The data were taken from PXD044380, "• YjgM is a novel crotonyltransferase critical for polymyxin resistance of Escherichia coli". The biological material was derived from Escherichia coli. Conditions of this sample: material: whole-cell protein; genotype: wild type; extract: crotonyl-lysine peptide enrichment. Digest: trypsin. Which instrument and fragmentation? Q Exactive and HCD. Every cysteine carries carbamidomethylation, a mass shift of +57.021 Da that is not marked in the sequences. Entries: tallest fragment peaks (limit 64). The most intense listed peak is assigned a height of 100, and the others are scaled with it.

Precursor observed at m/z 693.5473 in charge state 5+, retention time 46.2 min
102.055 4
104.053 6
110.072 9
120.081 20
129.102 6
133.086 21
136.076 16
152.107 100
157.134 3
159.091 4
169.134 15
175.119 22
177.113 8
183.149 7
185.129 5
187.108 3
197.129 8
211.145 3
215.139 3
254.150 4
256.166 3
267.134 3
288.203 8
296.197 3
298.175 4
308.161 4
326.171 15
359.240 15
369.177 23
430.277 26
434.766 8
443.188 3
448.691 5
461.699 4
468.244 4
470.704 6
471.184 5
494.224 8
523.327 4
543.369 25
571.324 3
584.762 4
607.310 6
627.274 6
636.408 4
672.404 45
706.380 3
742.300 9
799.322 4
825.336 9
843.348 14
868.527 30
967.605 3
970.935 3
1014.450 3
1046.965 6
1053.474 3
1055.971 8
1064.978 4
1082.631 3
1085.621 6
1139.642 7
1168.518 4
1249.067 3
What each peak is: [(175.119, "y1 +R"), (288.203, "y2 +I"), (359.240, "y3 +A"), (430.277, "y4 +A"), (672.404, "y6 +EL"), (868.527, "y7 +K(+68.03)"), (434.766, "y7^2+"), (1082.631, "y9 +DV"), (1139.642, "y10 +G"), (471.184, "b4"), (627.274, "b6 +GV"), (742.300, "b7 +D"), (843.348, "b8 +T"), (470.704, "b9^2+ +P"), (1168.518, "b11 +ID"), (584.762, "b11^2+"), (970.935, "b18^2+"), (1014.450, "b19^2+ +S"), (1064.978, "b20^2+ +T"), (1249.067, "b24^2+"), (825.336, "b8-H2O"), (461.699, "b9-H2O^2+"), (1055.971, "b20-H2O^2+"), (443.188, "a4"), (157.134, "LA-CO internal"), (169.134, "PV-CO internal"), (183.149, "PI-CO internal"), (185.129, "LA internal"), (197.129, "PV internal"), (211.145, "PI internal"), (254.150, "PVG internal"), (256.166, "LAA internal"), (296.197, "VK(+68.03) internal"), (298.175, "TPV internal"), (308.161, "K(+68.03)E-H2O internal"), (326.171, "K(+68.03)E internal"), (369.177, "PVGD internal"), (468.244, "GDVK(+68.03) internal"), (102.055, "immonium E"), (104.053, "immonium M"), (110.072, "immonium H"), (136.076, "immonium Y")]
Sequence: MAMHGVDTPIDYLNSHGTSTPVGDVK(+68.03)ELAAIR
Estimated confidence: almost certain, 99%
Modifications: crotonylation on K26
Elemental formula: C150H239N41O49S2
Calculated mass: 3462.6912 Da
Mass error: +2.6 ppm
Explained intensity: 61%
Bond coverage: 18 of 31
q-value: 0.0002
From protein: 3-oxoacyl-[acyl-carrier-protein] synthase 1 (fabB, P0A953)
Organism: Escherichia coli
Neutral mass: 3462.700 Da
Stretches of unproven order: M1-H4, G5-V6, I10-D11, Y12-T18, P21-V22, E27-L28